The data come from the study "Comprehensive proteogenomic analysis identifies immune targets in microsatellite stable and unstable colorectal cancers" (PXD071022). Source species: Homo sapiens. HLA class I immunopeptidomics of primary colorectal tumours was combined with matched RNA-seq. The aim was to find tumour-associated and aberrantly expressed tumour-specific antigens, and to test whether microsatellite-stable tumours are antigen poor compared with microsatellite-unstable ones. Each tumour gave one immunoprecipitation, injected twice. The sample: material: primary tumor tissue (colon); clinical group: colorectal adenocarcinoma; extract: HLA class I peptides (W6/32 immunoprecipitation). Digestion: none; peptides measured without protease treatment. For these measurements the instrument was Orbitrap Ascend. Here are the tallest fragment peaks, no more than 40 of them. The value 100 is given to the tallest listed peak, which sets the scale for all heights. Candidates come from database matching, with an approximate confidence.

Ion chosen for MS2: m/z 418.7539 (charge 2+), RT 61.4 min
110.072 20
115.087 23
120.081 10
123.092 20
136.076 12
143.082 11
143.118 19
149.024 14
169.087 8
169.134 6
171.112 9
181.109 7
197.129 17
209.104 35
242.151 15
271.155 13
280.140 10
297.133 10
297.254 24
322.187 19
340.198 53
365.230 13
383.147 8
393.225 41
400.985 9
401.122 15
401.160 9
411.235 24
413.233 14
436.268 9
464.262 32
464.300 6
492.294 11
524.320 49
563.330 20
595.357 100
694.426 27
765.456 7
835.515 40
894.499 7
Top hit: AAVALAHAL - firm, 99%
Modifications: none
Backbone bonds with an ion: 6 of 8
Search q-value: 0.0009
Protein's organism: Homo sapiens
Order taken from the database: H7-L9
Fragment annotation: 340.20: y3 | 411.24: y4 | 524.32: y5 | 595.36: y6 | 694.43: y7 | 765.46: y8 | 143.08: b2 | 242.15: b3 | 322.19: y3-18 | 393.23: y4-18 | 115.09: a2 | 143.12: internal AV-28 | 171.11: internal AV | 181.11: internal AH-28 | 209.10: internal AH | 280.14: internal AHA | 110.07: imm. H